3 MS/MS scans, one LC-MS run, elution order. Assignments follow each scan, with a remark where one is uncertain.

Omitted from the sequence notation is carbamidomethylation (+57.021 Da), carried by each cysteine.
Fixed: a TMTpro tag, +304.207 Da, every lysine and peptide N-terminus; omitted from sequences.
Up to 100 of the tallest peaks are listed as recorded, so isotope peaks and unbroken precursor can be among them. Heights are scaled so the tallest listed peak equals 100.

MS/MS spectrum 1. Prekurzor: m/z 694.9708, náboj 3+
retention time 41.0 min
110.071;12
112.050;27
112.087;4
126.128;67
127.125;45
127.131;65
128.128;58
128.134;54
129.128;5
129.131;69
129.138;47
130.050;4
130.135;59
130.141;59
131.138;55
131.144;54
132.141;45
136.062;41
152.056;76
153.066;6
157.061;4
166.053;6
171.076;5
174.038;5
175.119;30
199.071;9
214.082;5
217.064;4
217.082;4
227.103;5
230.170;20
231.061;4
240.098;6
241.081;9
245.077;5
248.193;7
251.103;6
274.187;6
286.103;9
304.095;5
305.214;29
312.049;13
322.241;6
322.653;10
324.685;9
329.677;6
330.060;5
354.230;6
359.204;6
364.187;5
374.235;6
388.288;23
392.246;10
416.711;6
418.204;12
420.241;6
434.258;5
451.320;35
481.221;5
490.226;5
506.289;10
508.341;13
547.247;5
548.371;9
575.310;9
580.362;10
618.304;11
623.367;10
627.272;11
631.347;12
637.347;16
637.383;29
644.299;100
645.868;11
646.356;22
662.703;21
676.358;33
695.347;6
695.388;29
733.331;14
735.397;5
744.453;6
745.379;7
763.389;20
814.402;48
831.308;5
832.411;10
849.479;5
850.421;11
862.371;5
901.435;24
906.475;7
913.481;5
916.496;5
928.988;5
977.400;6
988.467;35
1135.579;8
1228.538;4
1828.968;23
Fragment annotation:
imm(R-NH3): 112.087
tag reporter: 126.128
tag reporter: 127.125
tag reporter: 127.131
tag reporter: 128.128
tag reporter: 128.134
tag reporter: 129.128
tag reporter: 129.131
tag reporter: 129.138
tag reporter: 130.135
tag reporter: 130.141
tag reporter: 131.138
tag reporter: 131.144
tag reporter: 132.141
y(1): 175.119
tag ion: 305.214
y(5)++: 322.653
b(1): 392.246
y(3): 418.204
b(2): 506.289
y(4): 547.247
b(3)-H3PO4: 575.310
y(5)-NH3: 627.272
y(5): 644.299
b(4)-H3PO4: 676.358
b(5)-H3PO4: 763.389
y(7): 814.402
b(6)-H3PO4: 850.421
y(8): 901.435
y(9): 988.467
b(10)-H3PO4: 1228.538
Interpretation: SNS(ph)TSSM(ox)SSGLPEQDR
ID confidence: 0.60
Lower-ranked matches: SNSTS(ph)SM(ox)SSGLPEQDR, 0.15; SNST(ph)SSM(ox)SSGLPEQDR, 0.10; SNSTSS(ph)M(ox)SSGLPEQDR, 0.10
The peaks do not settle the modification site.

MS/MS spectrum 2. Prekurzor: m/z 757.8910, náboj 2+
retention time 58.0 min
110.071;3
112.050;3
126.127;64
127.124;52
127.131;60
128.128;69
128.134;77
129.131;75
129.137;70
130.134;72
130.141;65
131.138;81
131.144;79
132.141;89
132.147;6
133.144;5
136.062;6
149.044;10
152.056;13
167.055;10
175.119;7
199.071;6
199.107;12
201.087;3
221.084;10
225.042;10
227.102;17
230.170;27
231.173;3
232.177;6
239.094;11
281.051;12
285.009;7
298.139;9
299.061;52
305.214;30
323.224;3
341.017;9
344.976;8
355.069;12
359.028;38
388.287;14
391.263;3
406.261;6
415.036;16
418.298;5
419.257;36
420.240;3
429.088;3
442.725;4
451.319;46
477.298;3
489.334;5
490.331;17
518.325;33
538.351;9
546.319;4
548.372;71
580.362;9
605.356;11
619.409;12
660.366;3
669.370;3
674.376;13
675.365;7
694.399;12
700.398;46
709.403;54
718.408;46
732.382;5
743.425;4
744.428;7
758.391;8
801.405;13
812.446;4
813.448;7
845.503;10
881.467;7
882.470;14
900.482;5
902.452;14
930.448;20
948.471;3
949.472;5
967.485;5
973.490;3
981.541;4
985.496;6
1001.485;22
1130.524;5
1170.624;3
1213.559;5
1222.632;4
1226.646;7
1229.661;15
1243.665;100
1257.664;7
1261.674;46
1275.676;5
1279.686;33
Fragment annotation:
tag reporter: 126.127
tag reporter: 127.124
tag reporter: 127.131
tag reporter: 128.128
tag reporter: 128.134
tag reporter: 129.131
tag reporter: 129.137
tag reporter: 130.134
tag reporter: 130.141
tag reporter: 131.138
tag reporter: 131.144
tag reporter: 132.141
tag reporter: 132.147
tag reporter: 133.144
tag ion: 305.214
a(1): 391.263
b(1): 419.257
y(1): 451.319
a(2): 490.331
b(2): 518.325
y(2): 580.362
b(3): 605.356
b(4)-H3PO4: 674.376
y(3): 743.425
y(4)-H3PO4: 812.446
Interpretation: NVSS(ph)YEK
ID confidence: 0.90
Lower-ranked matches: none

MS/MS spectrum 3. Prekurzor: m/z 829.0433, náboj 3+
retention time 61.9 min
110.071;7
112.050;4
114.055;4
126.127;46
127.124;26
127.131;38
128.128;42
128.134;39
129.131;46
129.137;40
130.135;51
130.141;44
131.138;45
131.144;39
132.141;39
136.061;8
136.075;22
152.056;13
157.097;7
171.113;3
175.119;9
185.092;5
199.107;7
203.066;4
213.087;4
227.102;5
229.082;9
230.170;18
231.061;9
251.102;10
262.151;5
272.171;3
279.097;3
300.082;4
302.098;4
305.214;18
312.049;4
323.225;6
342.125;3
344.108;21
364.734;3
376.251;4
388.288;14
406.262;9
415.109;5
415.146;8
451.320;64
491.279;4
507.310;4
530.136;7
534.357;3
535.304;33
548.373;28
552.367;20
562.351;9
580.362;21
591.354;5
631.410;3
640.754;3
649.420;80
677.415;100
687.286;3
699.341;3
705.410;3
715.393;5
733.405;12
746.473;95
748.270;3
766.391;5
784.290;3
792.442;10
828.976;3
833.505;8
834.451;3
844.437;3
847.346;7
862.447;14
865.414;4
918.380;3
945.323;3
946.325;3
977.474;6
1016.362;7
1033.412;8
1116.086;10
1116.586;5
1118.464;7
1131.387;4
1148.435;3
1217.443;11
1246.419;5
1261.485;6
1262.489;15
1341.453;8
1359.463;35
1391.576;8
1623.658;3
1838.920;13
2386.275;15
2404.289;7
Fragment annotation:
tag reporter: 126.127
tag reporter: 127.124
tag reporter: 127.131
tag reporter: 128.128
tag reporter: 128.134
tag reporter: 129.131
tag reporter: 129.137
tag reporter: 130.135
tag reporter: 130.141
tag reporter: 131.138
tag reporter: 131.144
tag reporter: 132.141
imm(Y): 136.075
tag ion: 305.214
y(4)-H2O++: 364.734
b(1): 406.262
y(1): 451.320
a(2): 507.310
y(2)-H2O: 534.357
b(2): 535.304
y(2): 552.367
y(3)-H2O: 631.410
y(3): 649.420
a(4): 705.410
b(4)-H2O: 715.393
b(4): 733.405
y(4): 746.473
y(5): 833.505
a(5): 834.451
b(5)-H2O: 844.437
b(5): 862.447
y(13)-H2O++: 918.380
b(6): 977.474
b(10)-H3PO4: 1391.576
Interpretation: TEPTEDS(ph)DDDYSPPTK
ID confidence: 0.95
Lower-ranked matches: none

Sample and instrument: Species: Mus musculus. Sample conditions: material: chondrocytes; extract: phosphopeptide enriched (Fe-NTA); fraction: 07. For digestion, trypsin was used. The instrument used was Orbitrap Fusion Lumos.